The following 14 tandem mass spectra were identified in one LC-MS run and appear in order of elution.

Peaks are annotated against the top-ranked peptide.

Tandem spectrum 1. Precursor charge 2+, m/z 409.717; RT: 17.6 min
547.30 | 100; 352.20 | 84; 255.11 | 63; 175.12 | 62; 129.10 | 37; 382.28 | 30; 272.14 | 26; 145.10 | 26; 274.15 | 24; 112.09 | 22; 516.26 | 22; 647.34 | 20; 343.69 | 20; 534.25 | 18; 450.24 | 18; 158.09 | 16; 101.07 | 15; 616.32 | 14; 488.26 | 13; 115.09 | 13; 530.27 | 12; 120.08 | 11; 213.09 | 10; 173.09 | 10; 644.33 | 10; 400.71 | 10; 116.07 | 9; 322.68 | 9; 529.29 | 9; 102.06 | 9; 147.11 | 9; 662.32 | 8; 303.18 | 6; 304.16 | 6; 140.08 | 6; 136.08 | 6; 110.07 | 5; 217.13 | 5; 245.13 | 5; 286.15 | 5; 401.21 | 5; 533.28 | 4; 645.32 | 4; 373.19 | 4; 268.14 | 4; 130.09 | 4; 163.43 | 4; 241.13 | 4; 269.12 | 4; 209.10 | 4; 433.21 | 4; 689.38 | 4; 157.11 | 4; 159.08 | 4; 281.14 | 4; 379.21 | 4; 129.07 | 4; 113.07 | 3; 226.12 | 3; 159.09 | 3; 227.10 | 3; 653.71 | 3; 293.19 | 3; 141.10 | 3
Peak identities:
- y1 +R, 175.12
- y3 +FG, 379.21
- y4 +A, 450.24
- y5 +P, 547.30
- y5(2+), 274.15
- y6 +D, 662.32
- b2 +RD, 272.14
- y1-H2O, 157.11
- y1-NH3, 158.09
- y5-NH3, 530.27
- b2-NH3, 255.11
- parent-H2O(2+), 400.71
- parent-NH3(2+), 401.21
- internal DP, 213.09
- internal PAFG, 373.19
- imm(R-NH3), 112.09
- imm(F), 120.08
Best hit: RDPAFGR, fairly high
Bond coverage: 5 of 6
Species: Sus scrofa
Observed mass: 817.419 Da

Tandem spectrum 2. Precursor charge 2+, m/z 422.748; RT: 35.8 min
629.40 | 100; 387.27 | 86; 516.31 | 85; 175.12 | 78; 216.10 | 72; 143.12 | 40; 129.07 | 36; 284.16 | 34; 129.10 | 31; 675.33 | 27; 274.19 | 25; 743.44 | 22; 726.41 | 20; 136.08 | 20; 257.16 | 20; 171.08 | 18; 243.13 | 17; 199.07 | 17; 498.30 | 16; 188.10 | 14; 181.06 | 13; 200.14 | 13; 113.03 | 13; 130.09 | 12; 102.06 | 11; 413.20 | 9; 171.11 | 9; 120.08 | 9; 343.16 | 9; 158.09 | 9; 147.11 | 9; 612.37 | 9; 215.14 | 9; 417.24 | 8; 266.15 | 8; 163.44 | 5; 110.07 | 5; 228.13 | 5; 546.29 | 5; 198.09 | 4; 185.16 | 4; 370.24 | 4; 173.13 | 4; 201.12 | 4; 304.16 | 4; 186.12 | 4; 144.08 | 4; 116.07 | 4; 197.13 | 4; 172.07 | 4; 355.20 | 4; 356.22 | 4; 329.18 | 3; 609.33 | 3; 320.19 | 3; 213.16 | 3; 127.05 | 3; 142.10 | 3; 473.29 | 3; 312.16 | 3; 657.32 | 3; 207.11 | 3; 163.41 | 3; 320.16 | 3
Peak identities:
- y1 +R, 175.12
- y2 +V, 274.19
- y3 +I, 387.27
- y4 +E, 516.31
- y5 +L, 629.40
- y6 +N, 743.44
- b2 +TN, 216.10
- b3 +L, 329.18
- y1-NH3, 158.09
- y2-NH3, 257.16
- y3-NH3, 370.24
- y4-H2O, 498.30
- y5-NH3, 612.37
- y6-NH3, 726.41
- b2-H2O, 198.09
- b2-NH3, 199.07
- b3-NH3, 312.16
- a2, 188.10
- internal IV-CO, 185.16
- internal NL-CO, 200.14
- internal IV, 213.16
- internal LE-CO, 215.14
- internal NL, 228.13
- internal LE, 243.13
- internal LEI, 356.22
- imm(E), 102.06
Best hit: TNLEIVR, high
Bond coverage: 6 of 6
Species: Sus scrofa
Observed mass: 843.481 Da

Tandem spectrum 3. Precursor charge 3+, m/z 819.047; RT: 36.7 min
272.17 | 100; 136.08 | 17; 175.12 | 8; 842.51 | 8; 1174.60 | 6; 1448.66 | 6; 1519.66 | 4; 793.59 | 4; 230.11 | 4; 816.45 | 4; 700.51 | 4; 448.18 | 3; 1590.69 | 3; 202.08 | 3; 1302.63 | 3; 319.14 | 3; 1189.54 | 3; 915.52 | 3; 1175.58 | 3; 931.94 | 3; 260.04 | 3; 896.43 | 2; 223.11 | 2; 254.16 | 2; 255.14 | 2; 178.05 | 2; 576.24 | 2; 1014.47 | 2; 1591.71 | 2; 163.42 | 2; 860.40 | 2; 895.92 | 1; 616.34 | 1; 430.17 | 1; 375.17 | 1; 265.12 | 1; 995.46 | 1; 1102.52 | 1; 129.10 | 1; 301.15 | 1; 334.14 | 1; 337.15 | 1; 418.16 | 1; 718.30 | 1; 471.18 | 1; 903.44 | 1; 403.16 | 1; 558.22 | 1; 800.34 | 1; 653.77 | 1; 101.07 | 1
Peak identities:
- y1 +R, 175.12
- y2 +P, 272.17
- y5 +TKD, 616.34
- y7 +SL, 816.45
- y8 +V, 915.52
- y11 +GSD, 1174.60
- y12 +Q, 1302.63
- y17(2+), 860.40
- y18(2+) +A, 895.92
- y20(2+) +QA, 995.46
- b3 +GGS, 202.08
- y2-H2O, 254.16
- y2-NH3, 255.14
- b5-H2O, 448.18
- b6-H2O, 576.24
- b8-H2O, 718.30
- internal TQ, 230.11
- internal YT, 265.12
- internal TQA, 301.15
- imm(Q), 101.07
- imm(Y), 136.08
Best hit: GGSYTQAAGSDSAQGSDVSLTKDPR, fairly high
Bond coverage: 11 of 24
Observed mass: 2454.119 Da

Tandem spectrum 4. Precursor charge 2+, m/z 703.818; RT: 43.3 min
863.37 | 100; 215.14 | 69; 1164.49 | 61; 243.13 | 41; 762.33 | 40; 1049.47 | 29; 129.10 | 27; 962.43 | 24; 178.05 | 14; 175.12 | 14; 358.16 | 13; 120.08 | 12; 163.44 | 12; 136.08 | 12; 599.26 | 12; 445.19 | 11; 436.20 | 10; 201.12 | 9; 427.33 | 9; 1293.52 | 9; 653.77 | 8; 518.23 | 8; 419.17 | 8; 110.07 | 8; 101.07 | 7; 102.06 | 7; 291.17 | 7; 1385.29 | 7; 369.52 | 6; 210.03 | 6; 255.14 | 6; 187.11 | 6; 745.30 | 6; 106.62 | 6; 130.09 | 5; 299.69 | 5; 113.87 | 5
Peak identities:
- y1 +R, 175.12
- y3 +C[+71.0371]S, 436.20
- y4 +Y, 599.26
- y5 +Y, 762.33
- y6 +T, 863.37
- y7 +V, 962.43
- y8 +S, 1049.47
- y9 +D, 1164.49
- y10 +E, 1293.52
- b2 +LE, 243.13
- b3 +D, 358.16
- b4 +S, 445.19
- y3-NH3, 419.17
- y5-NH3, 745.30
- a2, 215.14
- internal SV, 187.11
- internal VT, 201.12
- imm(E), 102.06
- imm(Y), 136.08
Best hit: LEDSVTYYC[+71.0371]SR, fairly high
Observed mass: 1405.621 Da

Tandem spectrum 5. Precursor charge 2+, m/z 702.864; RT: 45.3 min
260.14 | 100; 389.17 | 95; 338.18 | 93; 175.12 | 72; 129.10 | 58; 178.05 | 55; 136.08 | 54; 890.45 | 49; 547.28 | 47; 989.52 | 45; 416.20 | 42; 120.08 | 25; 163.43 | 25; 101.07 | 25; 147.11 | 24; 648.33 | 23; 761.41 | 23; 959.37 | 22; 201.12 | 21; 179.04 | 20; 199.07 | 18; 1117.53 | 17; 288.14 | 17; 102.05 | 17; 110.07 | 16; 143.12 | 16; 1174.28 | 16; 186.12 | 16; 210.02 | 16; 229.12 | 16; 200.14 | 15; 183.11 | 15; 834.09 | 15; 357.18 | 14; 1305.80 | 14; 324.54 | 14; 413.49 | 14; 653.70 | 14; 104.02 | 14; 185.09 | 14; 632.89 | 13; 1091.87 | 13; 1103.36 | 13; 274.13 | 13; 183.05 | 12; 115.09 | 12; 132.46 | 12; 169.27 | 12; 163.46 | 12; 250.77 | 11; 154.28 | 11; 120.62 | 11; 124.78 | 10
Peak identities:
- y1 +R, 175.12
- y5, 547.28
- y6 +T, 648.33
- y7 +I, 761.41
- y8 +E, 890.45
- y9 +V, 989.52
- b2 +C[+71.0371]I, 288.14
- b3 +Q, 416.20
- a2, 260.14
- internal QVE, 357.18
- imm(Q), 101.07
- imm(E), 102.05
Best hit: C[+71.0371]IQVEITPTSSR, fairly high
Observed mass: 1403.713 Da

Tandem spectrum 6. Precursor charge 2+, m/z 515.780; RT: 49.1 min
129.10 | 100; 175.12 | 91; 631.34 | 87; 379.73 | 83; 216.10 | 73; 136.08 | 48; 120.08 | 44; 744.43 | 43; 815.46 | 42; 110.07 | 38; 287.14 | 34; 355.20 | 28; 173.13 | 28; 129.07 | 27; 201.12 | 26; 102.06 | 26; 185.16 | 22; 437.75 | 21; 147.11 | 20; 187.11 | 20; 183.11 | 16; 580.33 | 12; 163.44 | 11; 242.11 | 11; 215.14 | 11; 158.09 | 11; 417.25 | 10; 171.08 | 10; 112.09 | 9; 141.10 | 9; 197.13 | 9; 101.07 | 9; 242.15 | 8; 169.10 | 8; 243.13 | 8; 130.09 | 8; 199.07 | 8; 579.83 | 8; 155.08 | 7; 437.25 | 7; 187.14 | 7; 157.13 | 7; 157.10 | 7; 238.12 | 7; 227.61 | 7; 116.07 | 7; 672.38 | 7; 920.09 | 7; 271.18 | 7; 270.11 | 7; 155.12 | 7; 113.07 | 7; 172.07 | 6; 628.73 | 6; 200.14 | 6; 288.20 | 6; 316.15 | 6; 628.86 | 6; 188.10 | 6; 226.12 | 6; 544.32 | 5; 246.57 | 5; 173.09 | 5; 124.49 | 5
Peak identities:
- y1 +R, 175.12
- y3 +LE, 417.25
- y5 +DV, 631.34
- y6 +I, 744.43
- y7 +A, 815.46
- b2 +TN, 216.10
- b3 +A, 287.14
- y1-NH3, 158.09
- b2-NH3, 199.07
- b3-NH3, 270.11
- a2, 188.10
- imm(E), 102.06
- imm(R-NH3), 112.09
Best hit: TNAIDVLER, high
Bond coverage: 5 of 8
Observed mass: 1029.545 Da

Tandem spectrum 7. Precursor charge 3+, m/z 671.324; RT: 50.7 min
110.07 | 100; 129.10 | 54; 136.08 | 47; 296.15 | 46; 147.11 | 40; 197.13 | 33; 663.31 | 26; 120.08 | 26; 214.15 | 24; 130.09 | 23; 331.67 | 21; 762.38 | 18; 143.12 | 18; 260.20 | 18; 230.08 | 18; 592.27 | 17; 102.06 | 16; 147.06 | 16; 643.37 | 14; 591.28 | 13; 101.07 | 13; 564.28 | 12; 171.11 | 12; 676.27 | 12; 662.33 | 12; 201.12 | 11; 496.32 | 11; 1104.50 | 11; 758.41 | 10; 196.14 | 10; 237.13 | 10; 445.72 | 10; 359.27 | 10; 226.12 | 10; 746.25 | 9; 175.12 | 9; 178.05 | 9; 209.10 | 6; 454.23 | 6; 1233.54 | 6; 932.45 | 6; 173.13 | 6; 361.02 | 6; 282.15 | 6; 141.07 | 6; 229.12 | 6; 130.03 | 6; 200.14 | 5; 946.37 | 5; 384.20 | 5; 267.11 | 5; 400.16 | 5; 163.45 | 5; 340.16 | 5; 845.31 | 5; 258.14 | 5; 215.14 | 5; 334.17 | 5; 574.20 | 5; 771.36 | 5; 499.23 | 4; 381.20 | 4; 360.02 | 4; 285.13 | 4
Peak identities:
- y1 +K, 147.11
- y2 +L, 260.20
- y3 +V, 359.27
- y4 +H, 496.32
- y6 +DF, 758.41
- y7 +C[+71.0371], 932.45
- y9 +GD, 1104.50
- y10 +E, 1233.54
- y1-H2O, 129.10
- y1-NH3, 130.09
- b4-H2O, 454.23
- b5-H2O, 591.28
- b5-NH3, 592.27
- b5-H2O(2+), 296.15
- b6-H2O, 662.33
- b6-NH3, 663.31
- b6-H2O(2+), 331.67
- b7-NH3, 762.38
- b7-H2O(2+), 381.20
- b8-H2O(2+), 445.72
- b12-H2O(2+), 676.27
- a1, 101.07
- a2, 214.15
- internal AV-CO, 143.12
- internal AV, 171.11
- internal LT-H2O, 197.13
- internal VE-CO, 201.12
- internal HA, 209.10
- internal LT, 215.14
- internal VE, 229.12
- internal HV, 237.13
- internal FH, 285.13
- internal FHV, 384.20
- internal DFH, 400.16
- internal C[+71.0371]DFH, 574.20
- imm(E), 102.06
- imm(H), 110.07
- imm(F), 120.08
Best hit: QLTEHAVEGDC[+71.0371]DFHVLK, fairly high
Observed mass: 2010.950 Da

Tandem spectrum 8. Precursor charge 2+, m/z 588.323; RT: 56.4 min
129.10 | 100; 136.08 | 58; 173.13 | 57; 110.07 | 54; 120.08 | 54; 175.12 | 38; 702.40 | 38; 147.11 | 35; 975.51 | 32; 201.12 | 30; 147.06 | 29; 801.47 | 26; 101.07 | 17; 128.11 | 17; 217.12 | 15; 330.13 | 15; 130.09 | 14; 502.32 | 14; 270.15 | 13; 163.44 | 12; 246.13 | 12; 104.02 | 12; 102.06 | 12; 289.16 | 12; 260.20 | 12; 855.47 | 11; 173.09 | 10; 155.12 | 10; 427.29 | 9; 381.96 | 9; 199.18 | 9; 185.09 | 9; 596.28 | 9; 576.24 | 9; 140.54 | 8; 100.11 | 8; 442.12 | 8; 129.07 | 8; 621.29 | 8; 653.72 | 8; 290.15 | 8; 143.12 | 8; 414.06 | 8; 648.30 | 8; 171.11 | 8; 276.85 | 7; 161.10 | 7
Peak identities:
- y1 +K, 147.11
- y2 +L, 260.20
- y4 +EL, 502.32
- y6 +AE, 702.40
- y7 +V, 801.47
- y8 +C[+71.0371], 975.51
- b2 +VT, 201.12
- y1-H2O, 129.10
- y1-NH3, 130.09
- a2, 173.13
- imm(E), 102.06
Best hit: VTC[+71.0371]VAEELLK, fairly high
Observed mass: 1174.631 Da

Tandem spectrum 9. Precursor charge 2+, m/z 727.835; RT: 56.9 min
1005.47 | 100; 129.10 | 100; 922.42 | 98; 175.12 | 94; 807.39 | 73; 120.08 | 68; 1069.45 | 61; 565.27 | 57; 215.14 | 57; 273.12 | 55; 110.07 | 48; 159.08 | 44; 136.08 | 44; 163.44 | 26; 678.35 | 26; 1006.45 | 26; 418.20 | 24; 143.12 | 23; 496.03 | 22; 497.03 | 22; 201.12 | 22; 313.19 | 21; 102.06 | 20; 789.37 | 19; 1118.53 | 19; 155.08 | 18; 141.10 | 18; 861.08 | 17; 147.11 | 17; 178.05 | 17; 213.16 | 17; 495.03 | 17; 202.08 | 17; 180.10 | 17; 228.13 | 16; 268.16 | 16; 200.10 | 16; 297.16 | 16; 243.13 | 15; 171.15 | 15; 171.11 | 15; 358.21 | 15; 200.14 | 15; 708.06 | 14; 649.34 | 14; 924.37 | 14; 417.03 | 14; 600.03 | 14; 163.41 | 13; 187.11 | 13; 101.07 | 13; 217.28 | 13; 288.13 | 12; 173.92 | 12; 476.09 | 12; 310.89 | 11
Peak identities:
- y1 +R, 175.12
- y3 +QD, 418.20
- y4 +F, 565.27
- y5 +L, 678.35
- y6 +E, 807.39
- y7 +D, 922.42
- y8 +M(ox), 1069.45
- b2 +AS, 159.08
- b3 +N, 273.12
- y6-H2O, 789.37
- imm(Q), 101.07
- imm(E), 102.06
- imm(F), 120.08
Best hit: ASNIM(ox)DELFQDR, high
Bond coverage: 9 of 11
Observed mass: 1453.655 Da

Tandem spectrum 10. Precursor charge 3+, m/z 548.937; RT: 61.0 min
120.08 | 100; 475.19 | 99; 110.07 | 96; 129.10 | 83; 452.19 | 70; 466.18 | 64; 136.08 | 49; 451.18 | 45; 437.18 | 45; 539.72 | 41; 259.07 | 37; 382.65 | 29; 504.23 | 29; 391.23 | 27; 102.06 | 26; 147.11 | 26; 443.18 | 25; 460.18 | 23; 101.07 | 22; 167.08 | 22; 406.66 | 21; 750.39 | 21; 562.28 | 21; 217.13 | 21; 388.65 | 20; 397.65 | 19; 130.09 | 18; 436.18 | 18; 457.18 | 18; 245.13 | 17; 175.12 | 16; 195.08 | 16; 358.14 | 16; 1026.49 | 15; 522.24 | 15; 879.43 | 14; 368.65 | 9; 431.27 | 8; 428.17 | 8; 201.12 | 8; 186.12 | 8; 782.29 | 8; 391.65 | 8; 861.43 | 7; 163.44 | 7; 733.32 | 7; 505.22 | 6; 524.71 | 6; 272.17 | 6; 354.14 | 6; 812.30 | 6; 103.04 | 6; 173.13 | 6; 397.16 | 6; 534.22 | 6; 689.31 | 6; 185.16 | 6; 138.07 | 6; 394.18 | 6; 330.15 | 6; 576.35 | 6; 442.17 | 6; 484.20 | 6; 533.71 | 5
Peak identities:
- y1 +K, 147.11
- y3 +PF, 391.23
- y5 +GK, 576.35
- y6 +C[+71.0371], 750.39
- y7 +E, 879.43
- y8 +F, 1026.49
- y9(2+) +P, 562.28
- b4, 522.24
- y1-H2O, 129.10
- y1-NH3, 130.09
- y7-H2O, 861.43
- b2-NH3, 259.07
- b3-NH3, 358.14
- b4-H2O, 504.23
- a1, 101.07
- internal M[+15.9949]VF, 394.18
- imm(E), 102.06
- imm(F), 120.08
Best hit: QM[+15.9949]VFPFEC[+71.0371]GKPFK, fairly high
Observed mass: 1643.789 Da

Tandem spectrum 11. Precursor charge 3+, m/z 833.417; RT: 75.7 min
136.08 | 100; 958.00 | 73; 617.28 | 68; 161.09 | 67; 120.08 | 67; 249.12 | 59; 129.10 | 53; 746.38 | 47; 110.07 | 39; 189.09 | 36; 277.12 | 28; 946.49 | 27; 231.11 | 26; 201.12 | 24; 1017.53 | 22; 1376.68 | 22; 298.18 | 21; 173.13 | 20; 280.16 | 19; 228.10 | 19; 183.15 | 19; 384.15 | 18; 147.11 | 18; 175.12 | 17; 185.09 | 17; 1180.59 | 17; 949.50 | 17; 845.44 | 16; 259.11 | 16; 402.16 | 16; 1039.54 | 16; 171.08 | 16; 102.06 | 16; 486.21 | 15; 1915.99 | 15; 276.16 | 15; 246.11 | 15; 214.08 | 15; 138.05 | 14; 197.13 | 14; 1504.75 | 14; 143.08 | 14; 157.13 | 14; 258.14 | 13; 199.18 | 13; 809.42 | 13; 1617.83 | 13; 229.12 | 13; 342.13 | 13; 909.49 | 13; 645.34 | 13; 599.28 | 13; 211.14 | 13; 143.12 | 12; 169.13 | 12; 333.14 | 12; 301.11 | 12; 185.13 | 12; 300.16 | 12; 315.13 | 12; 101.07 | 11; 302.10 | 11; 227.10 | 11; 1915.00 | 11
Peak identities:
- y1 +R, 175.12
- y5, 645.34
- y6 +T, 746.38
- y7 +V, 845.44
- y8 +T, 946.49
- y9 +A, 1017.53
- y10 +Y, 1180.59
- b2 +AL, 185.13
- b3 +D, 300.16
- b5 +EG, 486.21
- a2, 157.13
- internal SAS-H2O, 228.10
- internal SAS, 246.11
- internal DEG, 302.10
- imm(Q), 101.07
- imm(E), 102.06
- imm(Y), 136.08
Best hit: ALDEGIPITSASYYATVTQDQVR, fairly high
Bond coverage: 10 of 22
Observed mass: 2497.229 Da

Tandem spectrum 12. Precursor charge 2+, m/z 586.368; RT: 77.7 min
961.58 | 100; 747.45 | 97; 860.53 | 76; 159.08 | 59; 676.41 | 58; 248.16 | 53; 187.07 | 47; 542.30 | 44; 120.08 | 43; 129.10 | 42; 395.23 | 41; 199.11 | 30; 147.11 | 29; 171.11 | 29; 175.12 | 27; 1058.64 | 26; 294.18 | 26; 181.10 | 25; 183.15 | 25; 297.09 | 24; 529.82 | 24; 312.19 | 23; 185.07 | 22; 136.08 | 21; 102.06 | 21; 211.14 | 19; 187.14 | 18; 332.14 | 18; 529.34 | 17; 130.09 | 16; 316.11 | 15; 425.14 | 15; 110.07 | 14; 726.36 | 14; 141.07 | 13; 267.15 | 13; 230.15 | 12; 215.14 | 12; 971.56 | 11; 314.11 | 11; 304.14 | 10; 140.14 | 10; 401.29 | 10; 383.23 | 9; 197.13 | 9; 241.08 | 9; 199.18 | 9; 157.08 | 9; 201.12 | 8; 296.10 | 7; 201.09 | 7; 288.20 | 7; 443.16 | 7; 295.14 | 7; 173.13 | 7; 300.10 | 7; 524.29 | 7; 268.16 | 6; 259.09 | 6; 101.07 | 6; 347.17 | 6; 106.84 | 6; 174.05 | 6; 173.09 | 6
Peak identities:
- y1 +R, 175.12
- y2 +L, 288.20
- y3 +L, 401.29
- y4 +Q, 529.34
- y5 +F, 676.41
- y6 +A, 747.45
- y7 +L, 860.53
- y8 +T, 961.58
- y9 +P, 1058.64
- y9(2+), 529.82
- b2 +LP, 211.14
- b3 +T, 312.19
- b3-H2O, 294.18
- a2, 183.15
- internal PT-CO, 171.11
- internal PT-H2O, 181.10
- internal TL-CO, 187.14
- internal TL-H2O, 197.13
- internal PT, 199.11
- internal TL, 215.14
- internal AFQ, 347.17
- internal PTLA, 383.23
- imm(Q), 101.07
- imm(F), 120.08
Best hit: LPTLAFQLLR, fairly high
Bond coverage: 9 of 9
Observed mass: 1170.721 Da

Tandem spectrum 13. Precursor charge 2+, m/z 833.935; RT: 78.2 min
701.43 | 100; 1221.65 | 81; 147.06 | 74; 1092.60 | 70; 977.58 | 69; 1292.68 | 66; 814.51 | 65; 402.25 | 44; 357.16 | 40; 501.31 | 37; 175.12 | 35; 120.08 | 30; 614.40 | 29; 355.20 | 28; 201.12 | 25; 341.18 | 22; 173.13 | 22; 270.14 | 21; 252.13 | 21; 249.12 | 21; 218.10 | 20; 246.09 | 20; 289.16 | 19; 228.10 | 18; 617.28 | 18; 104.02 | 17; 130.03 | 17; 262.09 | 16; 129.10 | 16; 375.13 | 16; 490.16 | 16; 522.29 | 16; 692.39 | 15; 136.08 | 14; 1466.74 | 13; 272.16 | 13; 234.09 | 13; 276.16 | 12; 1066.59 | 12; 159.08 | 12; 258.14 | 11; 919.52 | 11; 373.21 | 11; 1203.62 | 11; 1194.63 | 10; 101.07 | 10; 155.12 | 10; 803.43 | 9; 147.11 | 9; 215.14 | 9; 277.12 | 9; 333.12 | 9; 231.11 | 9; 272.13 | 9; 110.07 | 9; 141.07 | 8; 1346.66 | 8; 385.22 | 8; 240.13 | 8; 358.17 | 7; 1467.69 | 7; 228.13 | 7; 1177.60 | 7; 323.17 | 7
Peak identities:
- y1 +R, 175.12
- y2 +N, 289.16
- y3 +L, 402.25
- y4 +V, 501.31
- y5 +L, 614.40
- y6 +S, 701.43
- y7 +L, 814.51
- y8 +Y, 977.58
- y9 +D, 1092.60
- y10 +E, 1221.65
- y11 +A, 1292.68
- b2 +LS, 201.12
- y2-NH3, 272.13
- y3-NH3, 385.22
- b3-H2O, 357.16
- a2, 173.13
- internal C[+71.0371]A-CO, 218.10
- internal LN, 228.13
- internal SC[+71.0371]-CO, 234.09
- internal C[+71.0371]A, 246.09
- internal SC[+71.0371], 262.09
- internal SC[+71.0371]A, 333.12
- internal C[+71.0371]AE, 375.13
- internal C[+71.0371]AED, 490.16
- imm(Y), 136.08
Best hit: LSC[+71.0371]AEDYLSLVLNR, fairly high
Observed mass: 1665.855 Da

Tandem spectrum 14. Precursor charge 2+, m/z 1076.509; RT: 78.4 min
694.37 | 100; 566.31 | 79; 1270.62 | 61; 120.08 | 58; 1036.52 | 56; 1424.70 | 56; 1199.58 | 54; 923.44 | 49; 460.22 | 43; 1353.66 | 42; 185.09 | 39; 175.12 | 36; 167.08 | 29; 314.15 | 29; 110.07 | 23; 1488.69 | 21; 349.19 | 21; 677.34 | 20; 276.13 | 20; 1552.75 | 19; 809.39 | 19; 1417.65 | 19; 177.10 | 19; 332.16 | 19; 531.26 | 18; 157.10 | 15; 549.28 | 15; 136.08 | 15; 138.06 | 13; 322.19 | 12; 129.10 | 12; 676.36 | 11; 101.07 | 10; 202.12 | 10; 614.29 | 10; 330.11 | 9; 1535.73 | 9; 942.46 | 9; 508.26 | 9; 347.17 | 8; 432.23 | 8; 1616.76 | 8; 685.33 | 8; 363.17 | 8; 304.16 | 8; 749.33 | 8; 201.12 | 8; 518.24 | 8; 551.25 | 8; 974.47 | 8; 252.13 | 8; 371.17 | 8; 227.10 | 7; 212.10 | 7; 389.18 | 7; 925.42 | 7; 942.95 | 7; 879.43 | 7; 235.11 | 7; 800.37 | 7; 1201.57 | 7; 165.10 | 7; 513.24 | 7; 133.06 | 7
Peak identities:
- y1 +R, 175.12
- y2 +F, 322.19
- y4 +PF, 566.31
- y5 +Q, 694.37
- y6 +D, 809.39
- y7 +N, 923.44
- y8 +L, 1036.52
- y9 +Y, 1199.58
- y10 +A, 1270.62
- y11 +M(ox), 1417.65
- y12 +A, 1488.69
- y13 +Q, 1616.76
- b4, 389.18
- y4-NH3, 549.28
- y5-NH3, 677.34
- y11-CH4SO, 1353.66
- y12-CH4SO, 1424.70
- y13-CH4SO, 1552.75
- y13-NH3(2+), 800.37
- b4-H2O, 371.17
- b5-H2O, 518.24
- a2, 177.10
- internal PS-CO, 157.10
- internal PS-H2O, 167.08
- internal PS, 185.09
- internal SF, 235.11
- internal FQ, 276.13
- internal FPS-H2O, 314.15
- internal FPS, 332.16
- internal FQA, 347.17
- internal SFQ, 363.17
- internal PSFQ, 460.22
- internal PSFQA, 531.26
- imm(Q), 101.07
- imm(F), 120.08
- imm(Y), 136.08
Best hit: GFPSFQAM(ox)AYLNDQPFFR, fairly high
Bond coverage: 13 of 17
Observed mass: 2151.003 Da

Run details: Source species: Sus scrofa domesticus. EVs isolated from serum-free conditioned medium of primary endometrial cells; proteins separated by 12.5% SDS-PAGE, in-gel trypsin digestion; nano-RP C18 LC (100 min gradient) on Q Exactive Plus, DDA; emPAI quantification. Conditions of this sample: strain: primary endometrial cells; material: extracellular vesicles from cell culture medium; medium: DMEM without fetal bovine serum. Protease used: trypsin.